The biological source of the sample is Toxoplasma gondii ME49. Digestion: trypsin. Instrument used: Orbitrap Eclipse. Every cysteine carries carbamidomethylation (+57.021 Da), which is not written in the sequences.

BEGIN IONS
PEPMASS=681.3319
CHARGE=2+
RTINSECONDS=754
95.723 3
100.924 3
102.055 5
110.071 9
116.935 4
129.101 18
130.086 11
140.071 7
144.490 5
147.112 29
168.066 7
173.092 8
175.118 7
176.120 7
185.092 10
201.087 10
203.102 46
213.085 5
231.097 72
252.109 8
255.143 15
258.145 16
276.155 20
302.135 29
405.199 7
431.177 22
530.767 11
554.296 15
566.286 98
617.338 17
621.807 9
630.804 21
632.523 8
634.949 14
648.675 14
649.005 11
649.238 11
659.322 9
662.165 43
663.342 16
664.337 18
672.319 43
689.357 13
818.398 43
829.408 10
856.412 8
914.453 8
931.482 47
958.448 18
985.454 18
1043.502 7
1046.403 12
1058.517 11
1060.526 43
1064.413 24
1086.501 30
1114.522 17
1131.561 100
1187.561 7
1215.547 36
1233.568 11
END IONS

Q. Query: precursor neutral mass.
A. With 1.00728 as the proton mass, (m/z − 1.00728) × 2 = 1360.649 Da.

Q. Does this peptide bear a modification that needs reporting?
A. No, none.

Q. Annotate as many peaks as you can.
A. Imm-E = 102.055; y1-H2O = 129.101; y1-NH3 = 130.086; y1 = 147.112; EA-CO internal = 173.092; EA internal = 201.087; a2 = 203.102; b2-H2O = 213.085; b2 = 231.097; y2-H2O = 258.145; y2 = 276.155; b3 = 302.135; b4 = 431.177; y8^2 = 530.767; y9^2 = 566.286; y10-H2O^2 = 621.807; y10^2 = 630.804; precursor-H2O^2 = 672.319; y5 = 689.357; y6 = 818.398; b7 = 829.408; y7-NH3 = 914.453; y7 = 931.482; b8 = 958.448; y8-NH3 = 1043.502; a9 = 1058.517; y8 = 1060.526; b9 = 1086.501; y9 = 1131.561; a10 = 1187.561; b10 = 1215.547

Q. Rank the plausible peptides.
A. TEAEIEREQEK
Estimated probability: 99%
Could also be: none

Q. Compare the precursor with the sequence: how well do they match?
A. The theoretical m/z is 681.3308, which gives an error of +1.6 ppm.